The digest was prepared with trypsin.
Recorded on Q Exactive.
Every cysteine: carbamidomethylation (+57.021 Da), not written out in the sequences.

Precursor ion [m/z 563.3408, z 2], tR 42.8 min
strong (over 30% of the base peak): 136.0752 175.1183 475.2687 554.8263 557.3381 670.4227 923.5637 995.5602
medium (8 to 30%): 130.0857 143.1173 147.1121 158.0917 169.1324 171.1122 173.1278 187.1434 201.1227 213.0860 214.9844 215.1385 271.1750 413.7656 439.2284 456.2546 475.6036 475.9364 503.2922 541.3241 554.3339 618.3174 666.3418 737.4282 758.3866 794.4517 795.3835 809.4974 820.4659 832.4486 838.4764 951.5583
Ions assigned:
- y1, 175.1183
- y5, 557.3381
- y6, 670.4227
- y7²⁺, 413.7656
- b2, 171.1122
- b4, 456.2546
- b7, 737.4282
- b8, 838.4764
- b9, 951.5583
- y1-NH3, 158.0917
- y2-NH3, 271.1750
- y7-NH3, 809.4974
- y9-NH3, 995.5602
- b4-NH3, 439.2284
- b8-H2O, 820.4659
- a2, 143.1173
- a9, 923.5637
- precursor-H2O²⁺, 554.3339
- precursor-NH3²⁺, 554.8263
- internal-TL-CO, 187.1434
- internal-TL, 215.1385
Candidate sequences: {"LGERLPATLR": "99%"}
Calculated monoisotopic mass: 1124.6666 Da
Mass error: +0.4 ppm
Share of listed intensity explained: 64%
Order not shown by the fragments: L1-G2, P6-A7